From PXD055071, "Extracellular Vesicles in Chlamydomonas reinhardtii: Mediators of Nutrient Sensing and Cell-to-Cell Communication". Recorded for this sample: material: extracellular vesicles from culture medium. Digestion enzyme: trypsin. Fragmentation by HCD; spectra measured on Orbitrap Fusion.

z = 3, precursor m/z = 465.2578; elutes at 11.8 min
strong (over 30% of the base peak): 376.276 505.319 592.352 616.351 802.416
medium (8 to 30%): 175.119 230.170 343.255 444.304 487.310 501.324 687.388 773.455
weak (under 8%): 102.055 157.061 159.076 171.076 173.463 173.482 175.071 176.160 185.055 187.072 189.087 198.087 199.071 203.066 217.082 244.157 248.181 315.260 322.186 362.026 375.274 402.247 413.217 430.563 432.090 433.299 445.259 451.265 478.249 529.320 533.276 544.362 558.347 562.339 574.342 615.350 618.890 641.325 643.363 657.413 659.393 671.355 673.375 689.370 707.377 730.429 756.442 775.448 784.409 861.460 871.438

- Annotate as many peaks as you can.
  376.276 is y1 +K(+229.16) | 505.319 is y2 +E | 592.352 is y3 +S | 707.377 is y4 +D | 343.255 is b1 +(+229.16)-L | 444.304 is b2 +T | 501.324 is b3 +G | 616.351 is b4 +D | 687.388 is b5 +A | 802.416 is b6 +D | 487.310 is y2-H2O | 244.157 is y2-H2O^2 | 574.342 is y3-H2O | 689.370 is y4-H2O | 784.409 is b6-H2O | 871.438 is b7-H2O | 315.260 is a1 | 659.393 is a5 | 159.076 is int. TG | 175.071 is int. DS-CO | 185.055 is int. DS-H2O | 187.072 is int. DA | 189.087 is int. SE-CO | 199.071 is int. SE-H2O | 203.066 is int. DS | 217.082 is int. SE | 102.055 is immonium E | 230.170 is cleaved tag

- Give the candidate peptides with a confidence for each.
  (+229.16)-LTGDADSEK(+229.16) (confidence 0.99)

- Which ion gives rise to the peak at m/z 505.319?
  m/z 505.319 is labelled y2, which refers to the last 2 residues (EK), charge 1+.